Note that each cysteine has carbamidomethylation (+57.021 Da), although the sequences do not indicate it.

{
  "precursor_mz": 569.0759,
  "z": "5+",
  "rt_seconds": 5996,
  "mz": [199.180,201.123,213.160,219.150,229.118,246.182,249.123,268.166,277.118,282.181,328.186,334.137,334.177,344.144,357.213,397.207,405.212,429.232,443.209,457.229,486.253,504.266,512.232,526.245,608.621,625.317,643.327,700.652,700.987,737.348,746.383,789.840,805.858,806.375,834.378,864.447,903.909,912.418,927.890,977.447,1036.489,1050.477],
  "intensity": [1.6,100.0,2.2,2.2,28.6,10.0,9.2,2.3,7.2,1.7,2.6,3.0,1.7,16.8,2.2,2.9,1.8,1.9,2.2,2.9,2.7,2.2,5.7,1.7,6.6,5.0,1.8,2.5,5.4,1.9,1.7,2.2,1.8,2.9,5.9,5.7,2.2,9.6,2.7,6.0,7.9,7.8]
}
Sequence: DIDLVSVFEGVGHWNHGDMTKEEVK
Reliability: 0.99
Competing matches: none found
Modifications: none
Molecular formula: C125H189N33O41S
Monoisotopic mass: 2840.3439 Da
Cleavages seen: 13 of 24
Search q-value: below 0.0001
Neutral mass: 2840.343 Da
Marked peaks: 201.123 a2, 213.160 int LV, 229.118 b2, 246.182 y2, 249.123 int FE-28, 277.118 int FE, 328.186 int DLV, 334.137 int FEG, 334.177 int SVF, 344.144 b3, 357.213 y3-18, 429.232 a4, 457.229 b4, 486.253 y4-18, 504.266 y4, 608.621 y16^3, 625.317 b6-18, 643.327 b6, 700.652 y18^3, 700.987 y18^3+i, 737.348 y12^2, 805.858 y13^2, 834.378 y14^2, 864.447 y7, 903.909 y16-17^2, 912.418 y16^2, 1036.489 y9, 1050.477 y18^2

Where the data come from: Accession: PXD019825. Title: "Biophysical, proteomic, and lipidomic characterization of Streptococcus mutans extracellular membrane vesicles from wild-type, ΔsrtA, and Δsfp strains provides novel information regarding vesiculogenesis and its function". Sample source (organism): Streptococcus mutans serotype C. Experimental condition: material: cytoplasmic membrane; medium: Terleckyj defined medium; genotype: srtA deletion. The protein sample was treated with trypsin for digestion. These spectra were measured on Q Exactive HF.